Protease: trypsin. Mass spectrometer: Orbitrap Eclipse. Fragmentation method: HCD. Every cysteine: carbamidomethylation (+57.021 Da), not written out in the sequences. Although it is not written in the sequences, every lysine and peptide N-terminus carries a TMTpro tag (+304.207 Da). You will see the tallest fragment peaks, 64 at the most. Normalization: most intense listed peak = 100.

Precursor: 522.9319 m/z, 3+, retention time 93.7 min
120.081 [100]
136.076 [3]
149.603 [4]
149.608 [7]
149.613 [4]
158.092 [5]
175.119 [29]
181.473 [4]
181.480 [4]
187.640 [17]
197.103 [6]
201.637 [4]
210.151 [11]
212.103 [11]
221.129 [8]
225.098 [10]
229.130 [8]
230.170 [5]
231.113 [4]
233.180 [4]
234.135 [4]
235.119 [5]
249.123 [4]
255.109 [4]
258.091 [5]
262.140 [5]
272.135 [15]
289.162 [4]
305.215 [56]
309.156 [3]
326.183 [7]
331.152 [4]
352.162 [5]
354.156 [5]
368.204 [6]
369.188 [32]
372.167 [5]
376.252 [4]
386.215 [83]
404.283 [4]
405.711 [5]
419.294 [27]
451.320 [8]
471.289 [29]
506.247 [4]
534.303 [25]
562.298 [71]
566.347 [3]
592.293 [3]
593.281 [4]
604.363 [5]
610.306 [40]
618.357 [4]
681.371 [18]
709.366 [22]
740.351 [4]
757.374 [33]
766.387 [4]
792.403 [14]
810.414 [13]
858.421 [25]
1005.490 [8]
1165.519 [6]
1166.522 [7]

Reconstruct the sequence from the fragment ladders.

With a charge of 3+, the precursor at m/z 522.9319 amounts to 1565.774 Da as a neutral molecule.

y-ion ladder, read starting at the C-terminus, from H2O plus a proton (19.018):
y1 175.119: +156.101 = R
y2 289.162: +114.043 = N
y3 386.215: +97.053 = P
y5 610.306: +224.091 = possibly H + S
y6 757.374: +147.068 = F
y7 858.421: +101.047 = T
y8 1005.490: +147.069 = F
y9 1165.519: +160.029 = C(+57.02)
Step from the final y ion to the whole peptide (MH+): 401.26 = P with the terminal +304.21

b ions in order from the N-terminus, measured from a proton (1.007):
b2 562.298: +561.291 = possibly C(+57.02) + P, or E + Q, after taking off the terminal +304.21
b3 709.366: +147.068 = F
b4 810.414: +101.048 = T

So far the sequence reads PCFTF[gap 224.091]PNR, with masses in place of the unread parts.

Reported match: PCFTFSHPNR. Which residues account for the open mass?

224.091: SH, 224.091 by calculation
The whole peptide comes to 1565.773 Da, against 1565.774 measured.

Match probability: 0.99
Peaks accounted for:
mz,ion
120.081,Imm-F
386.215,y3
562.298,b2
305.215,whole tag
610.306,y5
757.374,y6
369.188,y3-NH3
175.119,y1
534.303,a2
858.421,y7
709.366,b3
681.371,a3
272.135,y2-NH3
792.403,b4-H2O
810.414,b4
212.103,int. PN
225.098,int. SH
221.129,int. FT-CO
1005.490,y8
1166.522,y9 13C
197.103,int. SH-CO
1165.519,y9
368.204,y3-H2O
235.119,int. HP
372.167,int. FSH
158.092,y1-NH3
262.140,y4(2+)
354.156,int. FSH-H2O
231.113,int. FT-H2O
289.162,y2
593.281,y5-NH3
249.123,int. FT
740.351,y6-NH3
506.247,y4-NH3
592.293,y5-H2O